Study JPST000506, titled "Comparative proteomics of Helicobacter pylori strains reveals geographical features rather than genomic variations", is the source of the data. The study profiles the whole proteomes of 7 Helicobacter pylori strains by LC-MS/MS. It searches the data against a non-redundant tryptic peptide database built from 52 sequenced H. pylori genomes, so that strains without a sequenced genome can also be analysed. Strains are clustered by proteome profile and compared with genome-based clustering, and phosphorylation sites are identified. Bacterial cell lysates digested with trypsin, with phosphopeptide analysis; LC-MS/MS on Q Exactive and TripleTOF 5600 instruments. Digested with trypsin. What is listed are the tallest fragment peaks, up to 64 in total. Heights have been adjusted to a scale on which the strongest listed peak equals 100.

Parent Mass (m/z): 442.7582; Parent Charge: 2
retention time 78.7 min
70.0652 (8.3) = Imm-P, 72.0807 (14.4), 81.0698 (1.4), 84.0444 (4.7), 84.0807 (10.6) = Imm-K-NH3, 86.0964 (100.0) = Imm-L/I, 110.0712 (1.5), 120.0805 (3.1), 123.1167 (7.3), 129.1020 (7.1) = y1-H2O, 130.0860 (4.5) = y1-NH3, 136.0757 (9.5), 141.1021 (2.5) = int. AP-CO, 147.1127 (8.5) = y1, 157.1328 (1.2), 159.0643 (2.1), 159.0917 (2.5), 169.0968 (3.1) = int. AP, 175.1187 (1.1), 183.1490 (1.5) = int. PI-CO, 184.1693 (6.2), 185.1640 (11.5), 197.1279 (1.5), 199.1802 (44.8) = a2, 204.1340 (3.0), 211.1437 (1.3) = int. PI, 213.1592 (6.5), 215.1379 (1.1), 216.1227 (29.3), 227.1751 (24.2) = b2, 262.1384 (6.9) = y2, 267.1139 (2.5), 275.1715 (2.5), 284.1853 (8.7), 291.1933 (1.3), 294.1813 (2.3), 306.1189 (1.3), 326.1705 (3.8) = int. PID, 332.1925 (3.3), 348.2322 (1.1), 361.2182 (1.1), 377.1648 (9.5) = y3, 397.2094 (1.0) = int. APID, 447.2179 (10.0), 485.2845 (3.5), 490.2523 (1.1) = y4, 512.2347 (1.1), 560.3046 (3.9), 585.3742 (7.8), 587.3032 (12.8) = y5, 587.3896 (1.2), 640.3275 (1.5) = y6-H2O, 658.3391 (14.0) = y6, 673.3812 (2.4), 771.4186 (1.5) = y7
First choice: LLAPIDDK
Estimated confidence: 99%
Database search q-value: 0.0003 | Neutral mass: 883.502 Da | Residues whose order the peaks leave open: none